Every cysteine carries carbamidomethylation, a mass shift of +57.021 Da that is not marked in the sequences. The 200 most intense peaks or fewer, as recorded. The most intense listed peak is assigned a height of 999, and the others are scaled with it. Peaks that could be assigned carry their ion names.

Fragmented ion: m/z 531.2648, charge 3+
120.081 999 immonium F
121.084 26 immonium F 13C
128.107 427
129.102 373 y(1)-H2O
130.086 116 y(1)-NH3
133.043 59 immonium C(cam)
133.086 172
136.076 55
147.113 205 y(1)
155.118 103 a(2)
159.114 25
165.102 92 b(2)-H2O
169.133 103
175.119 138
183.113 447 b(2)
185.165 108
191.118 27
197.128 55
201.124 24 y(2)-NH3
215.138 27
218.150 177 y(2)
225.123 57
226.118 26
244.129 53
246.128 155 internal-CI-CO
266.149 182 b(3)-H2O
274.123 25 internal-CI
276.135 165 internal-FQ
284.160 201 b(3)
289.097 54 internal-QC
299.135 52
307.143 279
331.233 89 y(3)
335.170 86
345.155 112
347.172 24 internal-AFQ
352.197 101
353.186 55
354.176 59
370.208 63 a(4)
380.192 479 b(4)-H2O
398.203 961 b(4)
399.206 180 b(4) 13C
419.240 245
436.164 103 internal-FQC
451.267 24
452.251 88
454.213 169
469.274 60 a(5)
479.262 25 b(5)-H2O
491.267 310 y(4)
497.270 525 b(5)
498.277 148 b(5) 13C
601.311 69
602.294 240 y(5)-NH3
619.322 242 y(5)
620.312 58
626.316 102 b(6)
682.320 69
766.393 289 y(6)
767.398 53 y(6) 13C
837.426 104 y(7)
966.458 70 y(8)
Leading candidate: [Delta:H(2)C(2)]-VGTNVEEAFQCIAK [0.90]
Theoretical neutral mass: 1590.7712 Da | Error: +0.9 ppm | Cleavages seen: 12 of 13 | Species: Arabidopsis thaliana | Observed mass: 1590.773 Da | Order not shown by the fragments: V1-G2

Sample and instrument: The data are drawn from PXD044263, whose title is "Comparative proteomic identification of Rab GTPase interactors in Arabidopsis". Sampled organism(s): Arabidopsis thaliana. Liquid-grown seedling roots treated with NAA; DTSSP crosslinking, microsome solubilisation in CHAPS, anti-GFP magnetic bead co-IP; short SDS-PAGE, in-gel trypsin digestion; C18 nanoLC 60 min gradient, Q Exactive HF, top-12 HCD. Sample details: strain: Col-0; material: roots; treatment: naphthyl acetic acid; dose: 5 µM; time: 3 days after treatment (17 days growth); medium: 0.3x Murashige and Skoog, 1% sucrose, liquid; extract: anti-GFP co-immunoprecipitation of crosslinked microsomes. Proteolysis: trypsin.